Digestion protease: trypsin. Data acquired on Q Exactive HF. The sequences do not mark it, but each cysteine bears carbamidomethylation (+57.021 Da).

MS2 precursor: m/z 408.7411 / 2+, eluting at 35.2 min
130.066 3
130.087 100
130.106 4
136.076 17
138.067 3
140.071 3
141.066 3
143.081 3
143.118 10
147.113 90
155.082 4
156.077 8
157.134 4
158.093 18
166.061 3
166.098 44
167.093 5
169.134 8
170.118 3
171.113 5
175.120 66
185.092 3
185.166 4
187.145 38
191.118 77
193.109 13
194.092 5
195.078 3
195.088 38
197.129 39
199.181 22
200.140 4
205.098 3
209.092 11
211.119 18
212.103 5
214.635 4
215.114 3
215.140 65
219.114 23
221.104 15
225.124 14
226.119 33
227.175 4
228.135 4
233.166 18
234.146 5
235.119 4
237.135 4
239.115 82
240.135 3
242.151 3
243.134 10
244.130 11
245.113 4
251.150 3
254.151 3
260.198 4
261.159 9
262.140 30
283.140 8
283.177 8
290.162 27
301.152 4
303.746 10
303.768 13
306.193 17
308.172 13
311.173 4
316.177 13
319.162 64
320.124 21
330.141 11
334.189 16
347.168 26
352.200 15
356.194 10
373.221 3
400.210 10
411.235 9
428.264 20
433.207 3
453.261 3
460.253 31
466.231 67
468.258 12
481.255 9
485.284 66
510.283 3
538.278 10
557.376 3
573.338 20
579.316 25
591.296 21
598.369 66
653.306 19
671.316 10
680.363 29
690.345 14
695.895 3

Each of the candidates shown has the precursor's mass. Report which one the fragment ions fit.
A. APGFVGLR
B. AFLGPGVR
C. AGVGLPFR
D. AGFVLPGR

Candidate B. How many b and y ions match? 3 for A, 7 for B, 3 for C and 2 for D.

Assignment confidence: high
Peak assignments:
- y(1) +R, 175.120
- y(4) +PGV, 428.264
- y(4)^2, 214.635
- y(5) +G, 485.284
- y(6) +L, 598.369
- y(7)^2 +F, 373.221
- b(2) +AF, 219.114
- y(1)-17, 158.093
- y(4)-17, 411.235
- b(5)-18, 468.258
- a(2), 191.118
- int GPG, 212.103
- int PGV, 254.151
- int GPGV, 311.173